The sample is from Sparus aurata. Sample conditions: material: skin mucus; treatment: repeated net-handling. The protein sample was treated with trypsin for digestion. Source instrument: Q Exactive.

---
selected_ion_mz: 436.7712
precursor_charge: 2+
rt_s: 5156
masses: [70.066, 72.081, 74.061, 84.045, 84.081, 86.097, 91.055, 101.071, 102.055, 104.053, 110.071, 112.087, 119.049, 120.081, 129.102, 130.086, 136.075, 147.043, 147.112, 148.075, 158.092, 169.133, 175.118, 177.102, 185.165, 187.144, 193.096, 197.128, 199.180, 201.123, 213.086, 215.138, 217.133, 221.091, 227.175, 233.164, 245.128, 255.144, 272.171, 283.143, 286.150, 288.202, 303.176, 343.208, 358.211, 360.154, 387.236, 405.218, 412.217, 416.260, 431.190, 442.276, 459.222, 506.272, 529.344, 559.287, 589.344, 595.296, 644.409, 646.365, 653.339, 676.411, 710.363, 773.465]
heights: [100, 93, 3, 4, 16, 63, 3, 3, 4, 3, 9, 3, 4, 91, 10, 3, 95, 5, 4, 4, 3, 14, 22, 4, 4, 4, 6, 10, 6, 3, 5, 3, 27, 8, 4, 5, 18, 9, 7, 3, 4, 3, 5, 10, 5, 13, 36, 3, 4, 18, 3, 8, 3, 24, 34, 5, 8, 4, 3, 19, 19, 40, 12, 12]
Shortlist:
  VPFLLQR, 0.99
Elemental formula: C42H69N11O9
Calculated mass: 871.5280 Da
Precursor mass error: -0.1 ppm
Protein match: Rho GTPase activating protein 18 (ARHGAP18, A0A671Y623)
Protein positions: 408-414
Species: Sparus aurata
Measured neutral mass: 871.528 Da
Order not shown by the fragments: none
What each peak is: imm(P) = 70.066; imm(V) = 72.081; imm(Q-NH3) = 84.045; imm(L/I) = 86.097; imm(Q) = 101.071; imm(R-NH3) = 112.087; imm(F) = 120.081; y1-NH3 = 158.092; a2 = 169.133; y1 = 175.118; b2 = 197.128; LL-CO internal = 199.180; PF-CO internal = 217.133; LL internal = 227.175; PF internal = 245.128; y2-NH3 = 286.150; y2 = 303.176; PFL internal = 358.211; y6 2+ = 387.236; y3 = 416.260; y4 = 529.344; y5 = 676.411; y6 = 773.465
Likely also present: KAPDFVFYAPR, charge 3, m/z 437.57; its peaks: y2 = 272.171; y3 = 343.208; b4 = 412.217; y4 = 506.272; b5 = 559.287; y5 = 653.339